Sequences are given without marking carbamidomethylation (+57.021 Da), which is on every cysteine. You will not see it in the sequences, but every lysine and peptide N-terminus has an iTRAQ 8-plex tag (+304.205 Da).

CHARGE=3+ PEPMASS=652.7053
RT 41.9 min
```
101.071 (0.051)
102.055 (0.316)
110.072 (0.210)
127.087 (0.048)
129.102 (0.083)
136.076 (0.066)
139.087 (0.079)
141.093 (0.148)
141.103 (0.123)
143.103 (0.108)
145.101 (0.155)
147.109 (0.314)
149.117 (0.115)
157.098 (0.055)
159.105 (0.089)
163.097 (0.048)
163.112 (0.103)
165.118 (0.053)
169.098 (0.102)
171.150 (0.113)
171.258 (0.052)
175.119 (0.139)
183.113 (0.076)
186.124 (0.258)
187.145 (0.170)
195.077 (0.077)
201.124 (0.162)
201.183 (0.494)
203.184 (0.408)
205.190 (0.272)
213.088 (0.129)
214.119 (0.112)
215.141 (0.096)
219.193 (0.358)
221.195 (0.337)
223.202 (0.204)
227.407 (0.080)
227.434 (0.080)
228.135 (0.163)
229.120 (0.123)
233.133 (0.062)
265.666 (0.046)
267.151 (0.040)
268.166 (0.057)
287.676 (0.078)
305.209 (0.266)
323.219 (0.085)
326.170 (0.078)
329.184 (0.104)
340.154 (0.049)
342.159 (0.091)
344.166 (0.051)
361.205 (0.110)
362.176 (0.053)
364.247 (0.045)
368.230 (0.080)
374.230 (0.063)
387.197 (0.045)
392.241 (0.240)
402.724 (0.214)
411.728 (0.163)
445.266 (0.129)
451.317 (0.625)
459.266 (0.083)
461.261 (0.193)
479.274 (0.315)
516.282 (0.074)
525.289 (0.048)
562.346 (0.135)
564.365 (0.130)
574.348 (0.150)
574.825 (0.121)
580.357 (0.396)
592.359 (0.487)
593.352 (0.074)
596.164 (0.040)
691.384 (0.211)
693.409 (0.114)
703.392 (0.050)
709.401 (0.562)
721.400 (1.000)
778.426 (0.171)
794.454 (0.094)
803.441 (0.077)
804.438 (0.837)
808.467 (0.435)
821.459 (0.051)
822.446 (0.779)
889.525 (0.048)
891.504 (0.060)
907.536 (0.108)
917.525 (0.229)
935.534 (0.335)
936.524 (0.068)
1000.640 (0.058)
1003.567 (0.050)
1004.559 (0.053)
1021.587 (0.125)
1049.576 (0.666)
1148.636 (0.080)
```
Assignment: SSLETLNVVEEK (confidence 99%)
Modifications: only the fixed ones
Chemical formula: C71[13C]14H146N20[15N]2O29
Monoisotopic mass: 1955.1036 Da
Intensity explained: 58%
Bonds covered: 11 of 11
Measured neutral mass: 1955.094 Da
Identified fragments:
102.06,imm(E)
183.11,internal-SL-H2O
186.12,internal-NV-CO
201.12,internal-SL
214.12,internal-NV
228.14,internal-LN
229.12,internal-VE
305.21,whole tag
364.25,a1
392.24,b1
445.27,y5-H2O 2+
451.32,y1
461.26,b2-H2O
479.27,b2
562.35,y2-H2O
564.37,a3
574.35,b3-H2O
580.36,y2
592.36,b3
691.38,y3-H2O
693.41,a4
703.39,b4-H2O
709.40,y3
721.40,b4
794.45,a5
804.44,b5-H2O
808.47,y4
822.45,b5
889.53,y5-H2O
907.54,y5
917.53,b6-H2O
935.53,b6
1003.57,y6-H2O
1004.56,y6-NH3
1021.59,y6
1049.58,b7
1148.64,b8

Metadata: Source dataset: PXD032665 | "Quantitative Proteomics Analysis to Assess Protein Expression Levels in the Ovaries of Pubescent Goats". The biological material was derived from Capra hircus. The sample: strain: Anhui white goat; material: ovary; itraq mix: prepubertal and pubertal ovaries. Enzyme: trypsin. Instrument used: Q Exactive HF.